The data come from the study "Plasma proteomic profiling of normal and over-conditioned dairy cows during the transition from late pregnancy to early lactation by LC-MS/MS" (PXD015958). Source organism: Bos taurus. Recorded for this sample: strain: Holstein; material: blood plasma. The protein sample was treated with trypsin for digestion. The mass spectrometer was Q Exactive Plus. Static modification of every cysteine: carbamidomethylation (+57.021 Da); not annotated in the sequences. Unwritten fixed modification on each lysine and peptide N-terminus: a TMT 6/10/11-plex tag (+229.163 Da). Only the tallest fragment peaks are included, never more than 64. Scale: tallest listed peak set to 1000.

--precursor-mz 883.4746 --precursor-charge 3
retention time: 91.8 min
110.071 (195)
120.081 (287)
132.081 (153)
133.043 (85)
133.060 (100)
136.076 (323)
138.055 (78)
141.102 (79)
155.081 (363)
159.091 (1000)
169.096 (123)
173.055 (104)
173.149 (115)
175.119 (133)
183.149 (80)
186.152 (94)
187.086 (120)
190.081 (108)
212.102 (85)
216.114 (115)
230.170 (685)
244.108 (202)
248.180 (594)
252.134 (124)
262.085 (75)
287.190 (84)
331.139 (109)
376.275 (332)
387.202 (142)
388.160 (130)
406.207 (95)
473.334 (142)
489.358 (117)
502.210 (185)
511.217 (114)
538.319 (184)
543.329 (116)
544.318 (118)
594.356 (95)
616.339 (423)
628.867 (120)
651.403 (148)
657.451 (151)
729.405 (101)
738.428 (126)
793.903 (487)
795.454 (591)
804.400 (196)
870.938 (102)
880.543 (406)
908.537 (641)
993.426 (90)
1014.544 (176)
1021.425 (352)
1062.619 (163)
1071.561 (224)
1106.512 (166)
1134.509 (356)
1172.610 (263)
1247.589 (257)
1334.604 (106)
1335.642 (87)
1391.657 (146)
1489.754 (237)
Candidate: GPPGLSGLPGPPGYTGPIGMP(+15.99)GLTGR
Confidence: 98%
Also possible: none found
PTMs: oxidation on P21; Chemical formula: C116[13C]4H191N30[15N]O34S; Monoisotopic mass: 2647.3995 Da; Explained intensity: 43%; Neutral mass: 2647.402 Da; Order taken from the database: P2-G4, P9-G10, P12-Y14, P17-I18, G19-M20, P21-G25
Peak labels: 136.076 [imm Y] | 175.119 [y1] | 230.170 [intact tag] | 252.134 [internal PPG] | 287.190 [b1] | 406.207 [internal PGPPG] | 538.319 [b4] | 616.339 [y6] | 651.403 [b5] | 738.428 [b6] | 793.903 [y16^2+] | 795.454 [b7] | 804.400 [y8] | 870.938 [y18^2+] | 880.543 [a8] | 908.537 [b8] | 1014.544 [y10] | 1062.619 [b10] | 1071.561 [y11] | 1172.610 [y12] | 1489.754 [y15]